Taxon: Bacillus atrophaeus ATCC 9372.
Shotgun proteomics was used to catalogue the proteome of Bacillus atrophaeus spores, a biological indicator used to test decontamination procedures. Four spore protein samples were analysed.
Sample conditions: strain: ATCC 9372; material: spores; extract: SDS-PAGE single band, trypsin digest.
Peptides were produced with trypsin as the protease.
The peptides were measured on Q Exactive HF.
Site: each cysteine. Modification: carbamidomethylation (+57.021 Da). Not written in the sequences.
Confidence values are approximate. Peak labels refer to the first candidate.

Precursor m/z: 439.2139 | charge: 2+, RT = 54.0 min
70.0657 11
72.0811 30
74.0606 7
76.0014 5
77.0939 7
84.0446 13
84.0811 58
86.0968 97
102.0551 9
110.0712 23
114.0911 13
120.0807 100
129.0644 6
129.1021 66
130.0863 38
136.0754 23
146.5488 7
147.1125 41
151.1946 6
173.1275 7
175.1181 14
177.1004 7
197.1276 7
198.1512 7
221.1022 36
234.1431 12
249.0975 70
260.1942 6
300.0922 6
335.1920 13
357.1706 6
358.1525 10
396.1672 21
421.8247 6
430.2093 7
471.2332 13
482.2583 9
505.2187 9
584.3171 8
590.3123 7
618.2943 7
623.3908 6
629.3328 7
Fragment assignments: {"74.0606": "imm T", "84.0446": "a(1)", "84.0811": "imm K-NH3", "110.0712": "imm H", "120.0807": "imm F", "129.1021": "y(1)-H2O", "130.0863": "y(1)-NH3", "147.1125": "y(1)", "221.1022": "a(2)", "234.1431": "y(2)", "249.0975": "b(2)", "335.1920": "y(3)", "396.1672": "b(3)", "430.2093": "prec-H2O^2", "482.2583": "y(4)", "629.3328": "y(5)"}
Candidate: (-17.03)-QHFFTSK
Match confidence: 99%
Alternative assignments: none close
Chemical formula: C42H56N10O11; Monoisotopic mass: 876.4130 Da; Mass error: +0.3 ppm; Bond coverage: 5 of 6; Organism: Bacillus atrophaeus; Stretches of unproven order: Q1-H2